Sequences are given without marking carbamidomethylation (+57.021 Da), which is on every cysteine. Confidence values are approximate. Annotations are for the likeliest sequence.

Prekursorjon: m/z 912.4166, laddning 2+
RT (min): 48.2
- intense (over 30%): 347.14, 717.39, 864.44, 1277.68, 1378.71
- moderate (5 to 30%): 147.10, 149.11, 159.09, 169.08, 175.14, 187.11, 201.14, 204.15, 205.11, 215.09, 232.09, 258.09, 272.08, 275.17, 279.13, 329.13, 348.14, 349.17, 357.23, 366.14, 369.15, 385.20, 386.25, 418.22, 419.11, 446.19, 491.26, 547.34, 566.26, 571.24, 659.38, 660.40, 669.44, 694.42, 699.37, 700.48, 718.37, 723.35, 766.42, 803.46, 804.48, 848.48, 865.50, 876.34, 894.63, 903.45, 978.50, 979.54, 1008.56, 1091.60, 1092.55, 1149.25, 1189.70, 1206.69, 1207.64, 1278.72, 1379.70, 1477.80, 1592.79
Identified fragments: 147.10 y1 | 275.17 y2 | 491.26 y4 | 717.39 y6 | 864.44 y7 | 978.50 y8 | 1091.60 y9 | 1206.69 y10 | 1277.68 y11 | 1378.71 y12 | 1477.80 y13 | 1592.79 y14 | 232.09 b2 | 347.14 b3 | 446.19 b4 | 547.34 b5 | 258.09 y2-NH3 | 699.37 y6-H2O | 329.13 b3-H2O | 204.15 a2 | 418.22 a4 | 903.45 p-H2O++ | 718.37 y6 M+1 | 865.50 y7 M+1 | 979.54 y8 M+1 | 1092.55 y9 M+1 | 1207.64 y10 M+1 | 1278.72 y11 M+1 | 1379.70 y12 M+1
Sequence: CADVTADLNFPESEQK [confident, 99%]
PTMs: only the fixed ones
Molecular formula: C76H118N20O30S
Monoisotopic mass: 1822.8043 Da
Precursor error: +7.8 ppm
Explained intensity: 62%
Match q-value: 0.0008

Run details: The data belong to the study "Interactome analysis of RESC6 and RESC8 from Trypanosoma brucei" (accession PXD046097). The sample derives from Trypanosoma brucei. Sample details: strain: procyclic form 29-13; material: mitochondrial extract; extract: streptavidin pulldown of biotinylated proteins; genotype: RESC6-TurboID, RESC14 RNAi. Proteins were subjected to digestion with trypsin. Peptides were fragmented with HCD and the spectra were recorded on Orbitrap Fusion Lumos. The fragment scans are low resolution (about ±0.5 m/z).